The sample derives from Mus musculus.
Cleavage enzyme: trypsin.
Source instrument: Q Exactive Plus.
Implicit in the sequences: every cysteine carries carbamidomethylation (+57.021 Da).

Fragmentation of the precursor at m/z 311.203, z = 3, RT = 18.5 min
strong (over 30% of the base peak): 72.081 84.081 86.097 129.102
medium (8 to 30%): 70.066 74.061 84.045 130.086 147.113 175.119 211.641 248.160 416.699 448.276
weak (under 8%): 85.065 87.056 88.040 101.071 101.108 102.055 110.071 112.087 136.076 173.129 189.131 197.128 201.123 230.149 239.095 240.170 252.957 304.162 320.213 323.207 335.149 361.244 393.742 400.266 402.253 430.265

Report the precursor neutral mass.
Take the m/z, subtract 1.00728, multiply what remains by 3, and you get 930.587 Da.

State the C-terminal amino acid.
Lysine, i.e. K.

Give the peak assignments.
147.113: y1 +K, 74.061: y1++, 248.160: y2 +T, 361.244: y3 +L, 448.276: y4 +S, 402.253: y7++ +KVQ, 129.102: b2++ +KK, 130.086: y1-NH3, 230.149: y2-H2O, 430.265: y4-H2O, 393.742: y7-NH3++, 240.170: b2-NH3, 101.108: a1, 173.129: internal SL-CO, 201.123: internal SL, 72.081: immonium V, 84.045: immonium Q-NH3, 84.081: immonium K-NH3, 86.097: immonium L/I, 101.071: immonium Q

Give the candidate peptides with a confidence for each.
KKVQSLTK, 0.99